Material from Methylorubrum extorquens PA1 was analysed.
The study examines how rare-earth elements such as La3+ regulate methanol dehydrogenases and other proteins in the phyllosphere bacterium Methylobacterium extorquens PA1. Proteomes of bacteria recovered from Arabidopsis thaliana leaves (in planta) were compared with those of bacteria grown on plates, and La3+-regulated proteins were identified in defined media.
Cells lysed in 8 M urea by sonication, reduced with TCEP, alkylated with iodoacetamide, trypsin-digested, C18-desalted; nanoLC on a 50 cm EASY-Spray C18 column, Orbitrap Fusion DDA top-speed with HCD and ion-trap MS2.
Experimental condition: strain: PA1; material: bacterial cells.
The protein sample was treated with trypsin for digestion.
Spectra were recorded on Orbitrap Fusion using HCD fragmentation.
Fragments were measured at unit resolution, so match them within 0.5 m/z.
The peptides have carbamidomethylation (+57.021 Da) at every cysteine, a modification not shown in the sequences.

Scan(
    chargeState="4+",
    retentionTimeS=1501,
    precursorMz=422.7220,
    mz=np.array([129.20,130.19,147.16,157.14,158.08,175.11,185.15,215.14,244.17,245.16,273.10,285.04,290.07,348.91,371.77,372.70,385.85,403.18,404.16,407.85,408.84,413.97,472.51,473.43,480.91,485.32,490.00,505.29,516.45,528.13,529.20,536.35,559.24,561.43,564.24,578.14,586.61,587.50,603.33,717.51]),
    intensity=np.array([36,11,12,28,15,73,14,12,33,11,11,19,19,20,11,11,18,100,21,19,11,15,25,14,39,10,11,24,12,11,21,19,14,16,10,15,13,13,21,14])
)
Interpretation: LAKDRDDEQTILDR, probability 0.99
Theoretical neutral mass: 1686.8537 Da | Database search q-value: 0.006 | Source protein: DNA-directed RNA polymerase subunit beta (rpoB, A9W8N8) | Position in protein: 963-976 | Organism: Methylorubrum extorquens | Measured neutral mass: 1686.859 Da
Assigned peaks: 175.11 (y1); 185.15 (b2); 273.10 (y2-NH3); 290.07 (y2); 403.18 (y3); 404.16 (y3 isotope); 407.85 (b7++); 472.51 (b8++); 516.45 (y4); 536.35 (b9++); 586.61 (b10++)